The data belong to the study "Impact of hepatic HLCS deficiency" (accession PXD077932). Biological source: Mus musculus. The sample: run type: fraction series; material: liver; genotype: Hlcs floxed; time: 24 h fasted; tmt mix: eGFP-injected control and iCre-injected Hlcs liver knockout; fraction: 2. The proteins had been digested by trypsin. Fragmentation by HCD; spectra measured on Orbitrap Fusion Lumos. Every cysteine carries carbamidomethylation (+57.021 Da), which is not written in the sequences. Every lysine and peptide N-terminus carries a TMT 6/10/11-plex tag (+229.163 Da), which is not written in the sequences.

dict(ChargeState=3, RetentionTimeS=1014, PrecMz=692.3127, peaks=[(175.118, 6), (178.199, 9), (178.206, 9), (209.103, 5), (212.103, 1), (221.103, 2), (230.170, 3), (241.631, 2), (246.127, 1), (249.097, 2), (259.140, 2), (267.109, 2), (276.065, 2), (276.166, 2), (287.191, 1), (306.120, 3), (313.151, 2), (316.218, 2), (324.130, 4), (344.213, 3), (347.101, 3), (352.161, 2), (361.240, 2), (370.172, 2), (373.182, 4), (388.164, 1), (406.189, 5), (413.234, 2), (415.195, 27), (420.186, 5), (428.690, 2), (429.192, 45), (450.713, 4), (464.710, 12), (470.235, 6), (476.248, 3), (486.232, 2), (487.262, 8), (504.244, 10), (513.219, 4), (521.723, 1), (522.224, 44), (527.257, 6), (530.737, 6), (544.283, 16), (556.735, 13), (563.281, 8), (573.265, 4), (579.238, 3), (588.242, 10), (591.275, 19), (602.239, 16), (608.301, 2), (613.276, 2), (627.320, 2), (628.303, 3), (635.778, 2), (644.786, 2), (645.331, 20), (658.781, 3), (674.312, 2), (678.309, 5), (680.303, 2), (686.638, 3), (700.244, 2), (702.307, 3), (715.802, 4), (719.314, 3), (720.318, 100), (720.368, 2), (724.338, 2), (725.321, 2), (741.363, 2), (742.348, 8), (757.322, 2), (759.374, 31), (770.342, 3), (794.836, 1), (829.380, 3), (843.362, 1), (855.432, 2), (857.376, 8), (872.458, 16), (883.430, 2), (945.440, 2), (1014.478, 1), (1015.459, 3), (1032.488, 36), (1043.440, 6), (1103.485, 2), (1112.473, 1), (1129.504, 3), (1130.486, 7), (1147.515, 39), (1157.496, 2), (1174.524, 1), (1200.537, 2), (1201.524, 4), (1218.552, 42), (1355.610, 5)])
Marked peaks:
- y1, 175.118
- int HA, 209.103
- int PN, 212.103
- cleaved tag, 230.170
- int EH-H2O, 249.097
- y2-NH3, 259.140
- int EH, 267.109
- int DC, 276.065
- y2, 276.166
- b1, 287.191
- int PNT, 313.151
- a2, 316.218
- int HAD, 324.130
- b2, 344.213
- int ADC, 347.101
- int NTGP, 370.172
- y3-NH3, 373.182
- int CLN, 388.164
- b6-H2O²⁺, 420.186
- b6²⁺, 429.192
- b7²⁺, 464.710
- y4-NH3, 470.235
- a3, 476.248
- b3-H2O, 486.232
- y4, 487.262
- b3, 504.244
- b8-H2O²⁺, 513.219
- b8²⁺, 522.224
- y5-NH3, 527.257
- y5, 544.283
- a4, 563.281
- b4-H2O, 573.265
- b4, 591.275
- b9²⁺, 602.239
- y6-H2O, 627.320
- y6-NH3, 628.303
- y6, 645.331
- b10²⁺, 658.781
- y12²⁺, 678.309
- precursor-NH3³⁺, 686.638
- b5-H2O, 702.307
- b11²⁺, 715.802
- b5, 720.318
- y7-H2O, 741.363
- y7-NH3, 742.348
- b12-H2O²⁺, 757.322
- y7, 759.374
- b13²⁺, 794.836
- a6, 829.380
- b14²⁺, 843.362
- y8-NH3, 855.432
- b6, 857.376
- y8, 872.458
- y9-H2O, 1014.478
- y9-NH3, 1015.459
- y9, 1032.488
- b8, 1043.440
- y10-H2O, 1129.504
- y10-NH3, 1130.486
- y10, 1147.515
- y11-H2O, 1200.537
- y11-NH3, 1201.524
- y11, 1218.552
- y12, 1355.610
Top hit: GGCSEHADCLNTGPNTR, probability 99%
Modifications: only the fixed ones | Bond coverage: 16 of 16 | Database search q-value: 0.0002